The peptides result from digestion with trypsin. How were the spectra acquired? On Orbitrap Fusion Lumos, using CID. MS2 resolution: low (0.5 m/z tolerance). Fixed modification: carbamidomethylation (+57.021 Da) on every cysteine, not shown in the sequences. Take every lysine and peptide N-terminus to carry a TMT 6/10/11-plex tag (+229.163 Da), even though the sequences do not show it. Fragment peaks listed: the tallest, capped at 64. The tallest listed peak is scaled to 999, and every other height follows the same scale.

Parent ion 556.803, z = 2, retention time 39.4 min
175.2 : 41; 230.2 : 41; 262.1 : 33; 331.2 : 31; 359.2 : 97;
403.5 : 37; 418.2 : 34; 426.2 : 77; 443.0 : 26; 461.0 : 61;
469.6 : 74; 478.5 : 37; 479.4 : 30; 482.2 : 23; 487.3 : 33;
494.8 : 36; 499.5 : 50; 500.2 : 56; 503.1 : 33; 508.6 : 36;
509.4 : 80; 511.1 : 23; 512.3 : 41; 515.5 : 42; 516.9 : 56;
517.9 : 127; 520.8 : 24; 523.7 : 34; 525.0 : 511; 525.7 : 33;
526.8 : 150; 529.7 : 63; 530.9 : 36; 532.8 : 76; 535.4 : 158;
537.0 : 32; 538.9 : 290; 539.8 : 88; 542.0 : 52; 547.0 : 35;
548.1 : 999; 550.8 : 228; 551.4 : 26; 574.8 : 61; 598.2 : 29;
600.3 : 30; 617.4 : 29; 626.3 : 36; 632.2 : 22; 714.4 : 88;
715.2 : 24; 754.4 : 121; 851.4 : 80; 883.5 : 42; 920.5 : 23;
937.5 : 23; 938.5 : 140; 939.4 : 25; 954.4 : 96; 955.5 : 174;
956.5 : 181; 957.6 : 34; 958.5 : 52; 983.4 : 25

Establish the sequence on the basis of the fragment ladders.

The precursor's neutral mass is 1111.591 Da, given m/z 556.803 and charge 2+.

y-ion series, C-terminus onward, starting at 19.018 (water plus a proton):
y1 175.2: +156.2 = R
y2 262.1: +86.9 = S
y? 626.3: +364.2 = an open gap
y? 754.4: +128.1 = Q
Spacing between the final y ion and MH+: 358.2 = E with the terminal +229.16

b series from the N-terminal end, starting value H+ (1.007):
b1 359.2: +358.2 = E with the terminal +229.16
b2 487.3: +128.1 = Q
b3 600.3: +113.0 = L/I
b4 714.4: +114.1 = N
b5 851.4: +137.0 = H
b6 938.5: +87.1 = S
From the end of the b ladder to the whole peptide (MH+, less water): 156.1 = R

The spectrum matches EQLNHSR, whose calculated mass is 1111.594 Da. Note that the steps do not separate L from I.

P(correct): 95%
Interpreted peaks:
- 175.2: y1
- 262.1: y2
- 331.2: a1
- 359.2: b1
- 487.3: b2
- 548.1: p-18^2+
- 600.3: b3
- 626.3: y5
- 714.4: b4
- 715.2: b4 isotope
- 754.4: y6
- 851.4: b5
- 920.5: b6-18
- 938.5: b6
- 939.4: b6 isotope